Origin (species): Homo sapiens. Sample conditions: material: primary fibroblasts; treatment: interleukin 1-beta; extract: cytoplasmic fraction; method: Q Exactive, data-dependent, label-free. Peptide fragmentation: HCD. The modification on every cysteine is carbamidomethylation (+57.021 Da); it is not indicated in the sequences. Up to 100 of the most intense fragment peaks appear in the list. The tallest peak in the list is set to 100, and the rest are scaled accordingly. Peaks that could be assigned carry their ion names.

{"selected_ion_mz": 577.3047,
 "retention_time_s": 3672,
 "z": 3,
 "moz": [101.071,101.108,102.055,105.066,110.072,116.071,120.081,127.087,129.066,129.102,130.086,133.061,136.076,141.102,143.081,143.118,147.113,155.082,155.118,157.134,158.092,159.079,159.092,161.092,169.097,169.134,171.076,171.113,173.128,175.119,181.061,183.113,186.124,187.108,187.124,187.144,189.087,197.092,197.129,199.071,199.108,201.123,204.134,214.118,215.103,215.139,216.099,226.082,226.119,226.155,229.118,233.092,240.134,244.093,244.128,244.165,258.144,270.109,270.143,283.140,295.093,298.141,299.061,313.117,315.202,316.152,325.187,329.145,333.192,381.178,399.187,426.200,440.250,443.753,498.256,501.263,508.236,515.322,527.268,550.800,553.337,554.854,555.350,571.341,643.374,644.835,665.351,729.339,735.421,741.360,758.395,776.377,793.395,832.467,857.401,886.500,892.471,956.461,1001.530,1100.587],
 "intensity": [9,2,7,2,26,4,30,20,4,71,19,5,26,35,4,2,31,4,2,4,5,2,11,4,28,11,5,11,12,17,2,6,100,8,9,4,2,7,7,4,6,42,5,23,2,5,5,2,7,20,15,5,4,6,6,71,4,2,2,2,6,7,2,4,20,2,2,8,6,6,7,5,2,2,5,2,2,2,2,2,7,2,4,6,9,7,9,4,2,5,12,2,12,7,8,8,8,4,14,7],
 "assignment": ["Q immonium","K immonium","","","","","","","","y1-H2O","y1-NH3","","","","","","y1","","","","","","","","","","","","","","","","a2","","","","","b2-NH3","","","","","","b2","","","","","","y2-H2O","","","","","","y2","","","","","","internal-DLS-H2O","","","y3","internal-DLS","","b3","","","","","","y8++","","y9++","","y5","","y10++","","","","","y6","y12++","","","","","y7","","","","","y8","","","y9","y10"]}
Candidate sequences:
1) NVDLSTVDKDQSIAPK, probability 99%
Mods: none
Monoisotopic mass: 1728.8894 Da
Protein match: Dolichyl-diphosphooligosaccharide--protein glycosyltransferase subunit 2 (RPN2, P04844)
Location: 377-392
Protein's organism: Homo sapiens
Neutral mass: 1728.892 Da
Order not fixed by the main ion series: N1-V2, S5-T6, S12-I13